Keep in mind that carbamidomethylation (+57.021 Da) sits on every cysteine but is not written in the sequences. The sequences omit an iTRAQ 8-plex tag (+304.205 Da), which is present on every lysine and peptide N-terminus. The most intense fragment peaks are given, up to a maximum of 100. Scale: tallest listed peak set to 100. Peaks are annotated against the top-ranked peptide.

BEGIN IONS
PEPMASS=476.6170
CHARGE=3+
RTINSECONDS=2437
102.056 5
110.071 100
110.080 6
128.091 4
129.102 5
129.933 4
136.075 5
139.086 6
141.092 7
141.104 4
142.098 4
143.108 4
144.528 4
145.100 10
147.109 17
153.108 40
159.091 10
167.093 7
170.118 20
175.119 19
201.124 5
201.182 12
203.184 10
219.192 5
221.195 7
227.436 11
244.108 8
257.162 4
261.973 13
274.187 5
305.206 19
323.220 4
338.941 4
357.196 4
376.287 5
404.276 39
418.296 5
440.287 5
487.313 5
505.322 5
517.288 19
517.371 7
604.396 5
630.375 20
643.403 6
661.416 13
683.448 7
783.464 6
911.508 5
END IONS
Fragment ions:
175.119 → y1
274.187 → y2
517.288 → y4
630.375 → y5
404.276 → b1
517.371 → b2
604.396 → b3
661.416 → b4
257.162 → y2-17
643.403 → b4-18
376.287 → a1
201.124 → int IS
244.108 → int GW
110.071 → Imm-H
159.091 → Imm-W
Best hit: VISGHLGWVR, 99%
Error: -4.2 ppm
Bonds covered: 8 of 9
Precursor neutral mass: 1426.829 Da

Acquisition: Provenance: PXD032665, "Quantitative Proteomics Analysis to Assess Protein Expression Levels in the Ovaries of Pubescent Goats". The material is from Capra hircus. The protein sample was treated with trypsin for digestion. Acquisition was done on Q Exactive HF.